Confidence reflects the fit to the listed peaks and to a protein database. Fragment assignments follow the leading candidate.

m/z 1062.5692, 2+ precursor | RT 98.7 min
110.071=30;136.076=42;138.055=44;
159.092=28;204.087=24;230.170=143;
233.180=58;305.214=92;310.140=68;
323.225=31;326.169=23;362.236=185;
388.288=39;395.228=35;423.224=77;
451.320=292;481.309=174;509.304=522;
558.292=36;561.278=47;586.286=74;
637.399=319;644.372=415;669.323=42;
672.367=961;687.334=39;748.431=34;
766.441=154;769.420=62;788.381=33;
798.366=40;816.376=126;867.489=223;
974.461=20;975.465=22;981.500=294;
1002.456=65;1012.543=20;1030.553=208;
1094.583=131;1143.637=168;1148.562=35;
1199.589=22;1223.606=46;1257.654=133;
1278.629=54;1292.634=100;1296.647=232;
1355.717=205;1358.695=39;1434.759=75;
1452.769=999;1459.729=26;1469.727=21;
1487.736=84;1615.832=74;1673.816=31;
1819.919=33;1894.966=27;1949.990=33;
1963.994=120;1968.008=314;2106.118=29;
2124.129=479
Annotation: y9+ = 1452.769 | b3+ = 672.367 | b2+ = 509.304 | precursor+ = 2124.129 | a3+ = 644.372 | y2+ = 637.399 | b6+ = 981.500 | y1+ = 451.320 | y4+ = 867.489 | y5+ = 1030.553 | y8+ = 1355.717 | b1+ = 362.236 | a2+ = 481.309 | y6+ = 1143.637 | y3+ = 766.441 | b8+ = 1257.654 | b7+ = 1094.583 | whole tag = 305.214 | b10+ = 1487.736 | internal PPDI = 423.224 | y9-H2O+ = 1434.759 | internal PPDIY = 586.286 | y10+ = 1615.832 | internal PPD = 310.140 | b4+ = 769.420 | imm(Y) = 136.076 | b9+ = 1358.695 | internal PPDIYT = 687.334 | y3-H2O+ = 748.431 | b11+ = 1673.816 | imm(W) = 159.092 | internal PDI = 326.169 | b10-H2O+ = 1469.727 | y5-H2O+ = 1012.543
Interpretation: (+304.21)-GFYPPDIYTEWK(+304.21)
Posterior probability: 99%
Modified residues: a TMTpro tag on the N-terminus and a TMTpro tag on K12; Chemical formula: C91[13C]14H148N16[15N]4O26; Calculated mass: 2123.1225 Da; Matched intensity: 78%; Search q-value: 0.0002; Residues the ladder does not order: P5-D6

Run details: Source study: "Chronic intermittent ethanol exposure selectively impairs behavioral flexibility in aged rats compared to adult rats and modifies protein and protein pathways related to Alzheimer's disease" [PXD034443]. organism=Rattus norvegicus. Conditions of this sample: material: hippocampus; time: young adult (8 weeks old at start); tmt mix: ethanol gavage and water gavage rats; fraction: 8. The peptides come from proteins digested with trypsin. The mass spectrometer was Q Exactive HF.